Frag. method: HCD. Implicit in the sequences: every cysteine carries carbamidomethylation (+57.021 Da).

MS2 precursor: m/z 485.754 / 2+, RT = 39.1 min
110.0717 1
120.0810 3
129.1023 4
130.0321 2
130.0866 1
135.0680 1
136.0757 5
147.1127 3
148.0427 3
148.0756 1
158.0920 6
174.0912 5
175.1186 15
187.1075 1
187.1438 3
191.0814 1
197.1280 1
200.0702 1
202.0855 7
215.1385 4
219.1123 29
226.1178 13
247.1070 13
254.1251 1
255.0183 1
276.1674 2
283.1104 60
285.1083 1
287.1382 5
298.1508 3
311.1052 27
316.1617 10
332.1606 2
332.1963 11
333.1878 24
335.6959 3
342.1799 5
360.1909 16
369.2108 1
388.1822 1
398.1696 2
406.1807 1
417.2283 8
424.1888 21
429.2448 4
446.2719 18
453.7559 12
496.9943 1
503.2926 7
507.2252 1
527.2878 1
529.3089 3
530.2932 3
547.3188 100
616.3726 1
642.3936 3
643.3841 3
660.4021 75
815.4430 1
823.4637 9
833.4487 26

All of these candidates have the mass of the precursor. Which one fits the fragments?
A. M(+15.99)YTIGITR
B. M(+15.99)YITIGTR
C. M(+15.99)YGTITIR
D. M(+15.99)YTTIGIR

B, namely M(+15.99)YITIGTR. Counting the matched b and y ions gives 6 for A, 9 for B, 4 for C and 4 for D.

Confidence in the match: 99%
Peak annotations:
547.3188 y5
660.4021 y6
283.1104 a2
311.1052 b2
333.1878 y3
424.1888 b3
446.2719 y4
360.1909 b3-CH4SO
175.1186 y1
247.1070 b2-CH4SO
453.7559 p-CH4SO 2+
316.1617 y3-NH3
823.4637 y7
158.0920 y1-NH3
136.0757 immonium Y
429.2448 y4-NH3
215.1385 internal IT
530.2932 y5-NH3
642.3936 y6-H2O
187.1438 internal IT-CO
529.3089 y5-H2O
276.1674 y2
406.1807 b3-H2O
507.2252 b4-H2O
197.1280 internal IT-H2O